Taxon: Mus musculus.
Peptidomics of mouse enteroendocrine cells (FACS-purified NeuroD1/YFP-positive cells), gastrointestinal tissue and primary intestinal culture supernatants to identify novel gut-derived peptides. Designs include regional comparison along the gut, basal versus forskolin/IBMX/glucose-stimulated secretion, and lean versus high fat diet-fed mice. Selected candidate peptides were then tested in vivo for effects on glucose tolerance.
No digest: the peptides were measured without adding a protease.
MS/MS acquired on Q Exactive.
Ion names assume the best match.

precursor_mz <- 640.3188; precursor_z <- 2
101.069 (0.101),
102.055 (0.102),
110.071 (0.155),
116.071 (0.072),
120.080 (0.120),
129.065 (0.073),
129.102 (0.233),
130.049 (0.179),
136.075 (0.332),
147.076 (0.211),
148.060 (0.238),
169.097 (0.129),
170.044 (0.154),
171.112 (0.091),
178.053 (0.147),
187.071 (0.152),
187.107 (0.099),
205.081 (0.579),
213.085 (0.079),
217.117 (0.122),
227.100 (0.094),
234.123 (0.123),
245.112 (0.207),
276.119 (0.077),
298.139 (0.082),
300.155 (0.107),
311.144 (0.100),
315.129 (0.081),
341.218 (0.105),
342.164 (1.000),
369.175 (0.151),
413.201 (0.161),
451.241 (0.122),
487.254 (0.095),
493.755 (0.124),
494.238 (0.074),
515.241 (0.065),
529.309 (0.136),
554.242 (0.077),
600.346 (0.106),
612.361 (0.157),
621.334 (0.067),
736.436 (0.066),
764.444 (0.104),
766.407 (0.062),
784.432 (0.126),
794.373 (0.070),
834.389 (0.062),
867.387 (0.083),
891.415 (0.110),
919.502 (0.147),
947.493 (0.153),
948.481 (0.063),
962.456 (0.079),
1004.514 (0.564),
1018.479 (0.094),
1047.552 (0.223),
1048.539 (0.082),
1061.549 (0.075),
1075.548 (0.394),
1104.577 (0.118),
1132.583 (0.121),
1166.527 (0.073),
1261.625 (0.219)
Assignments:
148.060,y1
205.081,y2
276.119,y3
1166.527,y12
171.112,b2
529.309,b5
600.346,b6
784.432,b8
947.493,b9
1004.514,b10
1075.548,b11
1132.583,b12
130.049,y1-18
187.071,y2-18
315.129,y4-18
766.407,b8-18
493.755,b10-18(2+)
919.502,a9
1047.552,a11
1104.577,a12
102.055,immonium E
136.075,immonium Y
Best match: LGTTRAPSYGAGE
Confidence: 0.99
Calculated monoisotopic mass: 1278.6204 Da
Mass error: +2.0 ppm
Cleavages seen: 9 of 12
Protein match: Desmin (Des, P31001)
Location: 74-86
Observed mass: 1278.623 Da
Order not shown by the fragments: T3-R5, P7-S8